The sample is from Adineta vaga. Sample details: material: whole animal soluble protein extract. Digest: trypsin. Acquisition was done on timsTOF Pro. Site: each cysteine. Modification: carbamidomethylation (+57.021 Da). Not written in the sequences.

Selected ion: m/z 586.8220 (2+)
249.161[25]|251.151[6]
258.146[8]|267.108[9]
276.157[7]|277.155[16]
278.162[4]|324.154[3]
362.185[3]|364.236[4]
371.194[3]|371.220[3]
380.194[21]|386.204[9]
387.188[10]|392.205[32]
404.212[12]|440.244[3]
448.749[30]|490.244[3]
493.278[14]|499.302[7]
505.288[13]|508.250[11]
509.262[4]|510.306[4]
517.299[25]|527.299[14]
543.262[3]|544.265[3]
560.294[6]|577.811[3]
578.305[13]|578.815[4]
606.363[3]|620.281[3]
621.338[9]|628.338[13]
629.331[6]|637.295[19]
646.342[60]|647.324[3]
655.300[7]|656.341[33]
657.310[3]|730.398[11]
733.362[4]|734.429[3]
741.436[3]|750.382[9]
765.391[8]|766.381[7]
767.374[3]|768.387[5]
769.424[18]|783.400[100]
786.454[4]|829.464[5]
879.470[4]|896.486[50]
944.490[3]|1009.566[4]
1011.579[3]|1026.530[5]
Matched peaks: 276.157 = y(2), 404.212 = y(3), 517.299 = y(4), 646.342 = y(5), 783.400 = y(6), 392.205 = y(6)^2, 896.486 = y(7), 448.749 = y(7)^2, 1009.566 = y(8), 505.288 = y(8)^2, 277.155 = b(2), 527.299 = b(4), 656.341 = b(5), 769.424 = b(6), 1026.530 = b(8), 258.146 = y(2)-H2O, 386.204 = y(3)-H2O, 387.188 = y(3)-NH3, 628.338 = y(5)-H2O, 765.391 = y(6)-H2O, 766.381 = y(6)-NH3, 879.470 = b(7)-H2O, 440.244 = b(7)-H2O^2, 249.161 = a(2), 499.302 = a(4), 577.811 = p-H2O^2, 578.305 = p-NH3^2, 251.151 = internal-IH, 267.108 = internal-HE, 362.185 = internal-IHE-H2O, 364.236 = internal-LIH, 371.194 = internal-EIQ, 380.194 = internal-IHE, 493.278 = internal-LIHE, 508.250 = internal-HEIQ
Candidate: YLIHEIQEK
Confidence in the match: 0.99
Mods: none
Molecular formula: C54H85N13O16
Precursor error: +4.9 ppm
Intensity explained: 81%
Cleavages seen: 8 of 8
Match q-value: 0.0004
Precursor neutral mass: 1171.629 Da
Stretches of unproven order: none
Likely also present: QTDVGITHFR [z=2] - 560.294 = y(4), 730.398 = y(6), 829.464 = y(7), 944.490 = y(8)